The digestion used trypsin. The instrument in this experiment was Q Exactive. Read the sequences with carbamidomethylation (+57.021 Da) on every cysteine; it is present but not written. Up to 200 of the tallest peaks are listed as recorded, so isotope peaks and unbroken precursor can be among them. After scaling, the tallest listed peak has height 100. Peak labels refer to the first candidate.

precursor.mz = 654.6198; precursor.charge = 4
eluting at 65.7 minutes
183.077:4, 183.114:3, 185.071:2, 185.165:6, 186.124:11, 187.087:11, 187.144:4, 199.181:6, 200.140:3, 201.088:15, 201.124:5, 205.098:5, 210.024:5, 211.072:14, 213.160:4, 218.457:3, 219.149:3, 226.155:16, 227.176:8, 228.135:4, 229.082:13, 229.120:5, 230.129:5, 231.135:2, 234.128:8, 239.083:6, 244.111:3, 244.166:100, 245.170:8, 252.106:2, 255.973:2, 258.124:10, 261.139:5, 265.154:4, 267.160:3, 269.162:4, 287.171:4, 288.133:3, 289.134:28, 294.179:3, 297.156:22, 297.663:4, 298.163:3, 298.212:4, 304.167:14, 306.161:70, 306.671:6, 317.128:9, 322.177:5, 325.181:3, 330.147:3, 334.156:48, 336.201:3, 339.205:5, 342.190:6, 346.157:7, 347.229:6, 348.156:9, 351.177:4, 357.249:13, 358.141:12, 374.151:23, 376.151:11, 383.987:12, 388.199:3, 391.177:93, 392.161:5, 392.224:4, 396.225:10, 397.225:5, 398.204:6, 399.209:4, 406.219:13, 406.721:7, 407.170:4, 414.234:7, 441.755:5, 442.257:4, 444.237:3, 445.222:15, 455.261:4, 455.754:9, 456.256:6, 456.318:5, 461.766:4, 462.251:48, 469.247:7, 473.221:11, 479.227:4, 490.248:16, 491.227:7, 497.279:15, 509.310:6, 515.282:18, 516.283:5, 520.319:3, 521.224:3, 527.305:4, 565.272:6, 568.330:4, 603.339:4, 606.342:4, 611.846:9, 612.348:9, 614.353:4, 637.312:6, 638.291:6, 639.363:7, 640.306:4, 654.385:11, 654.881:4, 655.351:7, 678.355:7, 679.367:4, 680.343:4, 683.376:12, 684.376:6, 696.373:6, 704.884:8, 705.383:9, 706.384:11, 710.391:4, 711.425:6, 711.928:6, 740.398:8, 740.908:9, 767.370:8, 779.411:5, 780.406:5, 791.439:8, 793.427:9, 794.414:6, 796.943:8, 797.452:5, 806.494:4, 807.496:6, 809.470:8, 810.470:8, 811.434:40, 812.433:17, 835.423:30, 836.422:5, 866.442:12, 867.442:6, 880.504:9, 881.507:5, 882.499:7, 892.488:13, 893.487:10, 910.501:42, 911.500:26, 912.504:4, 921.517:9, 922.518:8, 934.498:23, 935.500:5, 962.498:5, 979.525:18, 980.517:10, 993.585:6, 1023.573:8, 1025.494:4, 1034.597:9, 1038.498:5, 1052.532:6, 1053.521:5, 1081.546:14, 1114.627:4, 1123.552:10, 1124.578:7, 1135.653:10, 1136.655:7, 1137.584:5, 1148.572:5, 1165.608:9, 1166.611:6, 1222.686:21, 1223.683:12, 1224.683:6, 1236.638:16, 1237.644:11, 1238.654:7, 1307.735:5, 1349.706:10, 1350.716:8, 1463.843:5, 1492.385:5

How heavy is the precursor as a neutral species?
Using (m/z − 1.00728) × 4, the mass is 2614.450 Da.

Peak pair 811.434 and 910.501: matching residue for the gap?
The residue matching the gap of 99.067 is valine (V), residue mass 99.068.

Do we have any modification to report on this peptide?
No, none to report.

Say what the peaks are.
y2 = 244.166, y3 = 357.249, y4 = 456.318, y7 = 806.494, y8 = 921.517, y9 = 1034.597, y10 = 1135.653, y10(2+) = 568.330, y11 = 1222.686, y11(2+) = 611.846, y12(2+) = 704.884, y13(2+) = 740.398, y14(2+) = 796.943, b2 = 186.124, b4 = 414.234, b5 = 515.282, b6(2+) = 306.671, b7 = 683.376, b7(2+) = 342.190, b8 = 811.434, b8(2+) = 406.219, b9 = 910.501, b9(2+) = 455.754, b10 = 1023.573, b14(2+) = 740.908, b15(2+) = 791.439, y2-18 = 226.155, y11-17(2+) = 603.339, y12-17(2+) = 696.373, b3-18 = 297.156, b4-18 = 396.225, b5-18 = 497.279, b6-18(2+) = 297.663, b8-18 = 793.427, b8-17 = 794.414, b9-18 = 892.488, a3 = 287.171, a9 = 882.499, internal-ILA = 298.212, internal-HVV = 336.201, internal-NHV = 351.177, internal-TPAQ = 398.204, internal-PAQVI = 509.310, y2 iso1 = 245.170, b3-18 iso1 = 298.163, b4-18 iso1 = 397.225, internal-TPAQ iso1 = 399.209, b8(2+) iso1 = 406.721, b9(2+) iso1 = 456.256, b5 iso1 = 516.283, y11(2+) iso1 = 612.348, b7 iso1 = 684.376, y12(2+) iso1 = 705.383, y14(2+) iso1 = 797.452, b8 iso1 = 812.433, b9-18 iso1 = 893.487, b9 iso1 = 911.500, b9 iso2 = 912.504, y8 iso1 = 922.518, y10 iso1 = 1136.655, y11 iso1 = 1223.683, y11 iso2 = 1224.683

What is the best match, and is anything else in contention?
GKEVTPAQVILAWSTLDNHVVIPK
Est. probability: 99%

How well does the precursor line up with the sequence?
From the calculated m/z, 654.6193, an error of +0.7 ppm follows.

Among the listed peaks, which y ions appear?
y2, y3, y4, y7, y8, y9, y10, y11, y12, y13 and y14.

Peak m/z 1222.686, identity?
It is y11 at m/z 1222.686: the last 11 residues (STLDNHVVIPK), charge 1+.